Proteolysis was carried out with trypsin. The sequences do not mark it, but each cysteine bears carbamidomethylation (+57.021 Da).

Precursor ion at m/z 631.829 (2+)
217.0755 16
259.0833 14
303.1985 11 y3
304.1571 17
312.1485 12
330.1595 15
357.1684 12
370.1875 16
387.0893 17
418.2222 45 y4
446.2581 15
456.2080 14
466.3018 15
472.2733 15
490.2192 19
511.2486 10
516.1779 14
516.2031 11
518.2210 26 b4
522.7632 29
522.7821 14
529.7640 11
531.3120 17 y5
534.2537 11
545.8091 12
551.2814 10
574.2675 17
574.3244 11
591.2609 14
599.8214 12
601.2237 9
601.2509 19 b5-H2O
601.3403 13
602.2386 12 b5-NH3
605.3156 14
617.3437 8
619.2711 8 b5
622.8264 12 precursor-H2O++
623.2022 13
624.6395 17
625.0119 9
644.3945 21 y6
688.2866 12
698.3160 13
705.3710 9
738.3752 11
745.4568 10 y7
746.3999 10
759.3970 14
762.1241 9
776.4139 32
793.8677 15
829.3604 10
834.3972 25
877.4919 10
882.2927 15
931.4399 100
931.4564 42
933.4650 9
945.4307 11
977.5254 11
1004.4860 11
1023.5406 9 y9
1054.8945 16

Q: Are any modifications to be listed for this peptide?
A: Yes: cyclisation to pyroglutamate on the N-terminus.

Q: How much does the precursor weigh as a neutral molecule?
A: The m/z less the proton mass (1.00728), all multiplied by 2, is 1261.643 Da.

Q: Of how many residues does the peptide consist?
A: 11 amino acid residues.

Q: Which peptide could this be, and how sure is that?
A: (pyro)-QKDYTILDGVK
Assignment confidence: 99%

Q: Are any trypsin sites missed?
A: Total missed: 1 (after K2).

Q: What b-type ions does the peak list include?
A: b4 and b5.